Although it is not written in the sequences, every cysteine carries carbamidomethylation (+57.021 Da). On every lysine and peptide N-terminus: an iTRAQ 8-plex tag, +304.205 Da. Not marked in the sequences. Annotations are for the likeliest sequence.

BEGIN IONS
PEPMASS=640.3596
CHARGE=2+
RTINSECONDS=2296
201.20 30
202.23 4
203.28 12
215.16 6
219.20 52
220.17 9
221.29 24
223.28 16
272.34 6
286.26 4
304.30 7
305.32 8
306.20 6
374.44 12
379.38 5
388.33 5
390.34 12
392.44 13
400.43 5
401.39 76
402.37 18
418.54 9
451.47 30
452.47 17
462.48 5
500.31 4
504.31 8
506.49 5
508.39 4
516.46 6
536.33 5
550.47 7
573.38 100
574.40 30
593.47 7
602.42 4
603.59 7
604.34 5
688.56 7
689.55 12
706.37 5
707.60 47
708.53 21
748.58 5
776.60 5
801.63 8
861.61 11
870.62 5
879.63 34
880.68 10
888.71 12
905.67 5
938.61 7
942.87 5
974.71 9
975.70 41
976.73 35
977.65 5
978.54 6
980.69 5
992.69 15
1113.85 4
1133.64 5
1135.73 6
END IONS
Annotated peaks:
* 516.46 = y4
* 573.38 = y5 +G
* 688.56 = y6 +D
* 801.63 = y7 +L
* 888.71 = y8 +S
* 392.44 = b1 +S
* 707.60 = b4 +SLD
* 879.63 = b6 +GD
* 992.69 = b7 +I
* 870.62 = y8-H2O
* 689.55 = b4-H2O
* 861.61 = b6-H2O
* 974.71 = b7-H2O
* 451.47 = a2
* 401.39 = y3 or y7++
* 574.40 = y5 M+1
* 708.53 = b4 M+1
* 880.68 = b6 M+1
Leading candidate: SSLDGDIIR [0.99]
PTMs: only the fixed ones
Calculated mass: 1278.7086 Da
Precursor mass error: -3.1 ppm
Share of listed intensity explained: 49%
Backbone bonds with an ion: 7 of 8
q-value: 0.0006
From protein: Leucyl-cystinyl aminopeptidase (Lnpep, P97629)
Residues: 912-920
Neutral mass: 1278.705 Da
Order taken from the database: I8-R9

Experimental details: Species sampled: Rattus rattus. Digestion was done with trypsin. Fragmentation was carried out by CID, with LTQ Orbitrap Velos as the instrument. MS2 resolution: low (0.5 m/z tolerance).